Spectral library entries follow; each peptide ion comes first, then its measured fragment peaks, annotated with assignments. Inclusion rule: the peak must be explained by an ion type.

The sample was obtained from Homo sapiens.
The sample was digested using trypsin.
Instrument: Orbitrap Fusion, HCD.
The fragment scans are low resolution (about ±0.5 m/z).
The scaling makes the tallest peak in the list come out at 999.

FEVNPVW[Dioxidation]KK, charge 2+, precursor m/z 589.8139
129.18 143 y1-H2O+
147.13 98 y1+
249.17 718 a2+
275.26 110 y2+
277.17 999 b2+
345.25 87 y5++
376.21 198 b3+
451.92 129 y7++
475.33 97 y3-H2O+
476.28 103 y3-NH3+
490.25 142 b4+
493.35 122 y3+
507.48 99 y8-H2O++
671.43 108 y5-H2O+
689.42 670 y5+
690.40 220 y5+ isotope
785.47 65 y6-H2O+
786.46 111 y6-NH3+
803.47 379 y6+
804.43 130 y6+ isotope
884.51 78 y7-H2O+
902.54 375 y7+
903.54 149 y7+ isotope
1013.56 33 y8-H2O+
1031.56 76 y8+
1032.55 31 b8+
Assignment confidence: 0.90